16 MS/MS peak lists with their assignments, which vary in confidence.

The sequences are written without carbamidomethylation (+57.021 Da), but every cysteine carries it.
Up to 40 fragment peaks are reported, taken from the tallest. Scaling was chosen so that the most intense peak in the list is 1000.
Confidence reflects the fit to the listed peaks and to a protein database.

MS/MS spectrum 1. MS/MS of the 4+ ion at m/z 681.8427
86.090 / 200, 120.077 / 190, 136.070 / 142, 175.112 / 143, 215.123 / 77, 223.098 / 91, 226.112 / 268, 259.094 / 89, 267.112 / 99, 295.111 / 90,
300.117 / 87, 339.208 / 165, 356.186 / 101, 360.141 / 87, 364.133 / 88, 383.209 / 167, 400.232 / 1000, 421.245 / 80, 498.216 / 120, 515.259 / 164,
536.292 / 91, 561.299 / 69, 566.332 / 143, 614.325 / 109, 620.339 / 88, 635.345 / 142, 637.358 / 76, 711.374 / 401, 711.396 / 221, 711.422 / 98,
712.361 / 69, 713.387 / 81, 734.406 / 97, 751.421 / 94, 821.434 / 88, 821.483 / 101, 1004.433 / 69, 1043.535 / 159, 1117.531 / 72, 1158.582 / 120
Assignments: 400.23: y(3)+, 515.26: y(4)+, 614.33: y(5)+, 711.37: y(6)+, 356.19: y(6)++, 1043.54: y(9)+, 295.11: b(2)+, 383.21: y(3)-NH3+, 364.13: b(3)-H2O+, 267.11: a(2)+, 259.09: internal EE, 360.14: internal TEE, 566.33: internal PQLIN
Proposed peptides:
- MYSYVTEELPQLINANFPVDPQR (90%)
Calculated mass: 2723.3265 Da; Species: Homo sapiens

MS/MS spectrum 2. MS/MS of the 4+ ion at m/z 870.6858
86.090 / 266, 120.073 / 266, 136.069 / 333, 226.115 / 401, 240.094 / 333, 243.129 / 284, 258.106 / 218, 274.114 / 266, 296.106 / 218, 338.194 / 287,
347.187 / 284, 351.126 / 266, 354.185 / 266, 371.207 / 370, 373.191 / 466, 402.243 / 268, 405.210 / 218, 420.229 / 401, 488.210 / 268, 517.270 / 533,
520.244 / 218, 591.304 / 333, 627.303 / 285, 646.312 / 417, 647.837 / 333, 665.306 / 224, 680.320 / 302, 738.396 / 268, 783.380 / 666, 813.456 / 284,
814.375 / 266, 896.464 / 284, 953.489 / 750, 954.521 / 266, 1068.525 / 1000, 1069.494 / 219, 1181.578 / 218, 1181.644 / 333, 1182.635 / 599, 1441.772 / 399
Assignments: 402.24: y(3)+, 517.27: y(4)+, 646.31: y(5)+, 783.38: y(6)+, 896.46: y(7)+, 953.49: y(8)+, 1068.53: y(9)+, 1181.58: y(10)+, 647.84: y(11)++, 591.30: b(5)+
Proposed peptides:
- FAPQFSGYQQQDSQELLAFLLDGLHEDLNR (90%)
Calculated mass: 3478.6793 Da; Species: Homo sapiens

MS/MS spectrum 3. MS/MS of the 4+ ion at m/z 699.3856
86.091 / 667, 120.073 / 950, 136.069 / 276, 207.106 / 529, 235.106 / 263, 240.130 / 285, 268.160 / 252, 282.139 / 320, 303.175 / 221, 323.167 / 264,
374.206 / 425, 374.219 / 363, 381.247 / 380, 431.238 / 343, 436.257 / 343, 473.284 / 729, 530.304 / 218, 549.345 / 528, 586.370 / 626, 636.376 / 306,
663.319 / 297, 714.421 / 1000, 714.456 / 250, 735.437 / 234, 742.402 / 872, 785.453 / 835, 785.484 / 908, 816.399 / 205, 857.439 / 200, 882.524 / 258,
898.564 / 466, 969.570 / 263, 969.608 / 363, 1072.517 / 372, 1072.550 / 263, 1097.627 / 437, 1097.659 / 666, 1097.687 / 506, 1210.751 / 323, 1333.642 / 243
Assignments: 303.18: y(2)+, 374.22: y(3)+, 473.28: y(4)+, 586.37: y(5)+, 714.42: y(6)+, 785.45: y(7)+, 898.56: y(8)+, 969.57: y(9)+, 1097.63: y(11)+, 282.14: b(3)+, 323.17: internal PAPG, 381.25: internal PGLI
Proposed peptides:
- (ac)-AAPAPGLISVFSSSQELGAALAQLVAQR (90%)
Calculated mass: 2793.5025 Da; Species: Homo sapiens

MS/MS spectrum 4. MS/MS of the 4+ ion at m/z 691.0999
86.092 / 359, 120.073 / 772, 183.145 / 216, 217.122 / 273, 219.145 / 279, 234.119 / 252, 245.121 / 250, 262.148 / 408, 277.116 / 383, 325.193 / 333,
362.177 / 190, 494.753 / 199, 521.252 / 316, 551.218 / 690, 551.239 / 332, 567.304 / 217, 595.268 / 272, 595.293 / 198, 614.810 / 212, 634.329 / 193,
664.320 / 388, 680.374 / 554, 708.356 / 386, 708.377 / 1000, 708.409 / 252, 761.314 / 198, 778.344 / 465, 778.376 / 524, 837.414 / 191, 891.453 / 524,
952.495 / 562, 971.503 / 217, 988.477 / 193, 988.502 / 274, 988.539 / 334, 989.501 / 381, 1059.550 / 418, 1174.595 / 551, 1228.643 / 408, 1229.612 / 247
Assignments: 262.15: y(2)+, 551.22: y(4)+, 664.32: y(5)+, 778.34: y(6)+, 891.45: y(7)+, 988.48: y(8)+, 494.75: y(8)++, 1059.55: y(9)+, 234.12: b(4)++, 595.29: b(6)+, 708.38: b(7)+, 952.50: b(9)+, 614.81: b(11)++, 245.12: y(2)-NH3+, 761.31: y(6)-NH3+, 521.25: y(9)-H2O++, 362.18: b(3)-H2O+, 325.19: internal PLN, 634.33: internal PFFEI
Proposed peptides:
- IHESAGLPFFEIFVDAPLNICESR (90%)
Calculated mass: 2760.3581 Da; Species: Homo sapiens

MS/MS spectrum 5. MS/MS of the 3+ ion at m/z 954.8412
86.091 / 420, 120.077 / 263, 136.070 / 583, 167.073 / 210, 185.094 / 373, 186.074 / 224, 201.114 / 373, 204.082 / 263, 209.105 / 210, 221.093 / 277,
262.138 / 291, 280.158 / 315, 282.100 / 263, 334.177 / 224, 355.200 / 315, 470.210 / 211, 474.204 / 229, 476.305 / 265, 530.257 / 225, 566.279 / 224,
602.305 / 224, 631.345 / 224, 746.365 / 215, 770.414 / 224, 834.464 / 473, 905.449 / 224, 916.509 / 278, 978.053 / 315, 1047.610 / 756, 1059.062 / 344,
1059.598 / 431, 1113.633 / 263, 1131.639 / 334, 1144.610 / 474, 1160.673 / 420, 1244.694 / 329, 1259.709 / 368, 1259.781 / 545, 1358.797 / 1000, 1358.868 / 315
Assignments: 262.14: y(2)+, 1259.71: y(12)+, 1358.80: y(13)+, 1059.06: y(19)++, 746.37: b(7)+
Proposed peptides:
- YDPSIGIYGLDFYVVLGRPGFSIADK (60%)

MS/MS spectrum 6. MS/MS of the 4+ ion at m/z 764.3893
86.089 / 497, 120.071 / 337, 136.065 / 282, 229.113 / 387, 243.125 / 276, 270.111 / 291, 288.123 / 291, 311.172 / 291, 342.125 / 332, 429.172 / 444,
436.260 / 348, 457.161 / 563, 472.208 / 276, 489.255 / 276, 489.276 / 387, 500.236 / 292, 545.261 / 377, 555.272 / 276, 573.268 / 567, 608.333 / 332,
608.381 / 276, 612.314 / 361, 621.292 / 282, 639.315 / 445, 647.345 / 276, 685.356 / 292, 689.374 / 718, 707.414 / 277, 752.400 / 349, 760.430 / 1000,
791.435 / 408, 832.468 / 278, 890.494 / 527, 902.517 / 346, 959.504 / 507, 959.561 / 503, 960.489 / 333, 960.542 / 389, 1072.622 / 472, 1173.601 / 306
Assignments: 489.28: y(5)+, 689.37: y(7)+, 760.43: y(8)+, 902.52: y(10)+, 959.50: y(11)+, 1072.62: y(12)+, 288.12: b(3)+, 573.27: b(5)+, 270.11: b(3)-H2O+, 457.16: internal DPED
Proposed peptides:
- GTEWVDPEDPTVIAETELLGAAASIEAAAK (60%)

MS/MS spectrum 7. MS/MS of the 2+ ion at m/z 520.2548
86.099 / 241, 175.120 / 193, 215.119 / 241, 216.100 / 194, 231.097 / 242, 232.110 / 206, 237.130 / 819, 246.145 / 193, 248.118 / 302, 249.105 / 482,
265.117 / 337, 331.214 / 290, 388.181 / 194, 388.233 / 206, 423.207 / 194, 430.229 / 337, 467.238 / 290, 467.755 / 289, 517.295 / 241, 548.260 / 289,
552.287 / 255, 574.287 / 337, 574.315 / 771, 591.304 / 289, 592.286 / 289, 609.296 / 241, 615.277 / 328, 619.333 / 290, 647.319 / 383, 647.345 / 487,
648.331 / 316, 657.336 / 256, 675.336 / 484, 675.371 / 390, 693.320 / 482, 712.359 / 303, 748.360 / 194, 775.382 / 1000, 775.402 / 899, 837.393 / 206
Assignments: 175.12: y(1)+, 388.23: y(3)+, 548.26: y(4)+, 647.32: y(5)+, 775.38: y(6)+, 265.12: b(2)+
Proposed peptides:
- TYQVCNVR (99%)
Calculated mass: 1038.4917 Da; Species: Homo sapiens

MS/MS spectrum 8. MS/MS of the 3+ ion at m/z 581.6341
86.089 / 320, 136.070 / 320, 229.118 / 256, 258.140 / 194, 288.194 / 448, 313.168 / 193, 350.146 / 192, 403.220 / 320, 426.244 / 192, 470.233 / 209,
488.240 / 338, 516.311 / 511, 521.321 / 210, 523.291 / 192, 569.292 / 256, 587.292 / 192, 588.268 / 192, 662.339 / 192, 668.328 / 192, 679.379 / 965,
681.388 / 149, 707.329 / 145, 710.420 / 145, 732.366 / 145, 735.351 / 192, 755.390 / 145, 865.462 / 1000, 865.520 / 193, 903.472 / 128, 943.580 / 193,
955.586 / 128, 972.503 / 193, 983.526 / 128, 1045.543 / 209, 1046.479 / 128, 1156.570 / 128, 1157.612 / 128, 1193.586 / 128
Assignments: 516.31: y(4)+, 679.38: y(5)+, 865.46: y(6)+, 1156.57: y(8)+, 258.14: b(3)+, 488.24: b(5)+, 587.29: b(6)+, 662.34: y(5)-NH3+, 470.23: b(5)-H2O+, 569.29: b(6)-H2O+, 732.37: b(7)-H2O+, 1046.48: b(9)-H2O+, 229.12: internal EV, 350.15: internal WY
Proposed peptides:
- SGLTEVYQWYLDLR (90%)
Calculated mass: 1741.8675 Da; Species: Homo sapiens

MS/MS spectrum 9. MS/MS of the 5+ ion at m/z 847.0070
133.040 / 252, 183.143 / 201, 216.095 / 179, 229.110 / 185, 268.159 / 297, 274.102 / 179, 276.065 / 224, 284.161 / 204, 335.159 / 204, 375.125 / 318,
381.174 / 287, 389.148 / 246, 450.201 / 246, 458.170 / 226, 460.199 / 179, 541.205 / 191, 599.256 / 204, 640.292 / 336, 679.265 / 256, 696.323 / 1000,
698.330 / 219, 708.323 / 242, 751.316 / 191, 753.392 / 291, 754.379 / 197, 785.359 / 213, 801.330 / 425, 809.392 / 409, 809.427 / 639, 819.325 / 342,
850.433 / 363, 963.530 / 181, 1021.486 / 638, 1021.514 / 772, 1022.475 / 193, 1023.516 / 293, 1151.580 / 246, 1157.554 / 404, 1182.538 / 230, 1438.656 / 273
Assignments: 599.26: y(4)+, 696.32: y(5)+, 809.39: y(6)+, 1021.49: y(8)+, 276.07: b(2)+, 819.33: b(7)+, 458.17: b(4)-H2O+, 801.33: b(7)-H2O+, 381.17: internal PPAD, 389.15: internal CLD, 541.21: internal PPADC
Proposed peptides:
- CDVTQSQPLGAVPLPPADCVLSTLCLDAACPDLPTYCR (60%)

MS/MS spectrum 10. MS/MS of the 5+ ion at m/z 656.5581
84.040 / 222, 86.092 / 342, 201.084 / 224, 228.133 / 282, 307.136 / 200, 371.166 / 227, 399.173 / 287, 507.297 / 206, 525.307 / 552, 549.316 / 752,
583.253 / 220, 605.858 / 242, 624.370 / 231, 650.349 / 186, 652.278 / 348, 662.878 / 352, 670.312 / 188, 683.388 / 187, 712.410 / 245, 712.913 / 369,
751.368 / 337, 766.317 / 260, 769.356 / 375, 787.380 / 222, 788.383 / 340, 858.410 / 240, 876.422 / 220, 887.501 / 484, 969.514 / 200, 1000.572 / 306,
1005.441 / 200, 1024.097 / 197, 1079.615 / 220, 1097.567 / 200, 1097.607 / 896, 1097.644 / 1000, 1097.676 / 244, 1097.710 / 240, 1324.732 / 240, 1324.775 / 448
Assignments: 1000.57: y(8)+, 1097.61: y(9)+, 549.32: y(9)++, 605.86: y(10)++, 1324.73: y(11)+, 662.88: y(11)++, 712.41: y(12)++, 1024.10: y(18)++, 887.50: y(24)+++, 876.42: b(8)+, 1005.44: b(9)+, 1079.62: y(9)-H2O+, 399.17: b(3)-H2O+, 787.38: b(7)-H2O+, 858.41: b(8)-H2O+, 525.31: internal PSVLQ, 712.91: y(12)++ isotope
Proposed peptides:
- ETWTTSVAEVQPSVLQVVNLPLVERPVCK (90%)
Calculated mass: 3277.7380 Da; Species: Bos taurus

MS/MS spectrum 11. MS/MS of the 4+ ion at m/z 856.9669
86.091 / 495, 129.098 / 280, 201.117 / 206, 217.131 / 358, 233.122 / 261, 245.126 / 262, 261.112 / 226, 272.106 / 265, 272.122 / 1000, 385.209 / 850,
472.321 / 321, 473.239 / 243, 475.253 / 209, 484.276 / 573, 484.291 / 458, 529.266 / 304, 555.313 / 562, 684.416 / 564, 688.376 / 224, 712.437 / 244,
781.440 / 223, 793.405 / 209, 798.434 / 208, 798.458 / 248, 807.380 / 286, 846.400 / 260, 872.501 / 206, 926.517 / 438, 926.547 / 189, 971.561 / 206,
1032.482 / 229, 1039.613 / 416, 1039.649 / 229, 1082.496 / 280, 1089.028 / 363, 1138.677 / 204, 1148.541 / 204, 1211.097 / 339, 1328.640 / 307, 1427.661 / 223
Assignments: 472.32: y(4)+, 684.42: y(6)+, 798.46: y(7)+, 926.52: y(8)+, 1039.61: y(9)+, 1138.68: y(10)+, 712.44: b(7)+, 971.56: b(9)+, 793.41: b(14)++, 781.44: y(7)-NH3+
Proposed peptides:
- KGQVLSVCVEEENIIPYITNVLQNPDLALR (60%)

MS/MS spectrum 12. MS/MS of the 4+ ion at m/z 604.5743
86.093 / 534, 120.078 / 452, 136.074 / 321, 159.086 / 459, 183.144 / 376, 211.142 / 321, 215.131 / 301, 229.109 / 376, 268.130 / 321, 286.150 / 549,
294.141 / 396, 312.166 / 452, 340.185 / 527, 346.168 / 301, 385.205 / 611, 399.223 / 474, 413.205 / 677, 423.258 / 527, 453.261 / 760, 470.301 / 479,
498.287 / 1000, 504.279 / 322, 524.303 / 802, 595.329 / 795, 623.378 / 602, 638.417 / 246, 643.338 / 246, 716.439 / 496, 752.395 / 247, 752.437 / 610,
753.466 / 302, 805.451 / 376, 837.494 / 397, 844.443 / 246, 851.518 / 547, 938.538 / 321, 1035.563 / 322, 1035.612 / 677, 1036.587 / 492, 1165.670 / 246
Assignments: 423.26: y(3)+, 524.30: y(4)+, 623.38: y(5)+, 1035.56: y(9)+, 385.21: b(4)+, 498.29: b(5)+, 340.19: internal PLE, 399.22: internal DLGI, 136.07: imm(Y)
Proposed peptides:
- VDLGIPLELWDEPSVEVTYLK (90%)
Calculated mass: 2414.2621 Da; Species: Homo sapiens

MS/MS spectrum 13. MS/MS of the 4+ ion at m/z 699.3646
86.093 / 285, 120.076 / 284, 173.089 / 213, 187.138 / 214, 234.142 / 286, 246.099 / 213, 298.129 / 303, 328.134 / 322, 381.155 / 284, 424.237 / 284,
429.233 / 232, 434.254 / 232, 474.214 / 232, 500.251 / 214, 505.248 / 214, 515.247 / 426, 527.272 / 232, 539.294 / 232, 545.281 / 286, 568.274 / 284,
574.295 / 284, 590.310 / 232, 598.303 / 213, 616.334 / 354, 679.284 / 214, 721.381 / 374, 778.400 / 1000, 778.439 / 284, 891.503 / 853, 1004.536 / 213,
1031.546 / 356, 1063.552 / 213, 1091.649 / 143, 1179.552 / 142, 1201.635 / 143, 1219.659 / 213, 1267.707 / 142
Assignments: 234.14: y(2)+, 434.25: y(4)+, 721.38: y(7)+, 778.40: y(8)+, 1219.66: y(12)+, 616.33: b(6)+, 1201.64: y(12)-H2O+
Proposed peptides:
- AVFQGLSQEALSACIQSLLGASESISK (60%)

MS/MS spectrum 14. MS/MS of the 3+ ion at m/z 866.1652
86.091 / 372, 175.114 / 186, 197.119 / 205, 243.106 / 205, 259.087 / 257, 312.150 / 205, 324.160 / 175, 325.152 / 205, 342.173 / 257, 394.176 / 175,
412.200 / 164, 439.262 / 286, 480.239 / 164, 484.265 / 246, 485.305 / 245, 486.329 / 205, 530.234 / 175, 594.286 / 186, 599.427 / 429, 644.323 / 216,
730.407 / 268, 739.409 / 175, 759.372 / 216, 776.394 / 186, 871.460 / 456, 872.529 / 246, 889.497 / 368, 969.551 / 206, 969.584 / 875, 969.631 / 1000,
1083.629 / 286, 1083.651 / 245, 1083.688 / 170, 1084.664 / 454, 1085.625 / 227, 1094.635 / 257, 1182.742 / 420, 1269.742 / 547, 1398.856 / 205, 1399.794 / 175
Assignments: 599.43: y(5)+, 872.53: y(7)+, 969.58: y(8)+, 485.31: y(8)++, 1083.63: y(9)+, 1269.74: y(11)+, 243.11: b(2)+, 342.17: b(3)+, 776.39: b(7)+, 324.16: b(3)-H2O+, 325.15: b(3)-NH3+, 759.37: b(7)-NH3+, 871.46: b(8)-H2O+
Proposed peptides:
- QNVSSLFLPVIESVNPCLILVVR (90%)
Calculated mass: 2595.4458 Da; Species: Homo sapiens

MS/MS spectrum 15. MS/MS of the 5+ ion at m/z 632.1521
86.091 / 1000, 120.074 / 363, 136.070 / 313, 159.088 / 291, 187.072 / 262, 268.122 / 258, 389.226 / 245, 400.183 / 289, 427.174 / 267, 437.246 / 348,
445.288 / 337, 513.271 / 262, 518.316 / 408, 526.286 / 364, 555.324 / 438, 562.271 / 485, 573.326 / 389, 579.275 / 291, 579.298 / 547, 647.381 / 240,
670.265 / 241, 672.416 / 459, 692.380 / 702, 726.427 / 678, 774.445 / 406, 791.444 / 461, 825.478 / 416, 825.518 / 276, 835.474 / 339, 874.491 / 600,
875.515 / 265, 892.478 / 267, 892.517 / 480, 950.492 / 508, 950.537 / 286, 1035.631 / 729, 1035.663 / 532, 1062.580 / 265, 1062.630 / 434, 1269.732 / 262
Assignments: 726.43: y(6)+, 825.48: y(7)+, 1035.63: y(9)+, 518.32: y(9)++, 1269.73: y(11)+, 579.30: b(5)+, 692.38: b(6)+, 791.44: b(7)+, 892.48: b(8)+, 1062.58: b(10)+, 562.27: b(5)-NH3+, 874.49: b(8)-H2O+, 400.18: internal PSTN, 513.27: internal PSTNI
Proposed peptides:
- QLHEAIVTLGLAEPSTNISFPLVTVHLEK (90%)
Calculated mass: 3155.7231 Da; Species: Homo sapiens

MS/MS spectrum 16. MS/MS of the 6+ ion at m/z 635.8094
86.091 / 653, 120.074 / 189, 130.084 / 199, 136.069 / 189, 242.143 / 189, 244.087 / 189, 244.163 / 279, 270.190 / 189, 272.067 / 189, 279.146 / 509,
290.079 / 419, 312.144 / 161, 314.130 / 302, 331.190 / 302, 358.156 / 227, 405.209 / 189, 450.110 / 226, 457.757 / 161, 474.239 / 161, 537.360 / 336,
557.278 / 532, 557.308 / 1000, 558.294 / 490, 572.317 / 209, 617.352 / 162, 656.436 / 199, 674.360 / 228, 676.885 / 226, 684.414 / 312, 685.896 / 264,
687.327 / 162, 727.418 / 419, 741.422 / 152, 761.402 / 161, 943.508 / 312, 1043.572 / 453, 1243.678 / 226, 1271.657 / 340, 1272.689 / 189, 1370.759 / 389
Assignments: 244.16: y(2)+, 331.19: y(3)+, 279.15: y(5)++, 270.19: b(2)+, 537.36: b(5)+, 684.41: b(6)+, 457.76: b(8)++, 1043.57: b(9)+, 1271.66: b(11)+, 130.08: y(1)-NH3+, 314.13: internal PES, 358.16: internal EEV, 405.21: internal LQY, 450.11: internal CEC
Proposed peptides:
- IRPLGFTEEVEVILQYICECECQSEGIPESPK (90%)
Calculated mass: 3808.7998 Da; Species: Homo sapiens

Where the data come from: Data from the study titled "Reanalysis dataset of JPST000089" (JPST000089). Sampled organism(s): Homo sapiens. The proteins had been digested by trypsin. The instrument used was TripleTOF 5600.